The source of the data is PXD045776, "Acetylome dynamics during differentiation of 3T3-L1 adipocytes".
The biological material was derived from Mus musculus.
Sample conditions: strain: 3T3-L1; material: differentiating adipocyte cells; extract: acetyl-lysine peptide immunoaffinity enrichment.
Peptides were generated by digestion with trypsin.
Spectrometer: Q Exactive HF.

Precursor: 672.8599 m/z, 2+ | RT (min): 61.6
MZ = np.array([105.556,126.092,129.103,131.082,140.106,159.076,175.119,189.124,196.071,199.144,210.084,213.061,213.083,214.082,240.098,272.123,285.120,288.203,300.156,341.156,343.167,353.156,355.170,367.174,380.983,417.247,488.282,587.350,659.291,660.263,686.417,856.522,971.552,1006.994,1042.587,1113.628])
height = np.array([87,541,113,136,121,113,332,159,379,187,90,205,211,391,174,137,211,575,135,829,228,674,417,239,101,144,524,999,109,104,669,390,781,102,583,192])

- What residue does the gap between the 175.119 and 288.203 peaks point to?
  The two peaks differ by 113.084; this matches leucine or isoleucine (L/I), residue mass 113.084.

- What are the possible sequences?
  GSSAADK(ac)VVAEIR
Est. probability: 99%

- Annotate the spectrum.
  126.092 -> imm. K(ac)-17; 131.082 -> internal SA-28; 159.076 -> internal SA; 175.119 -> y1; 199.144 -> internal VV; 214.082 -> b3-18; 285.120 -> b4-18; 288.203 -> y2; 300.156 -> internal VAE; 417.247 -> y3; 488.282 -> y4; 587.350 -> y5; 659.291 -> b7; 686.417 -> y6; 856.522 -> y7; 971.552 -> y8; 1042.587 -> y9; 1113.628 -> y10

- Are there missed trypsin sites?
  No site was missed.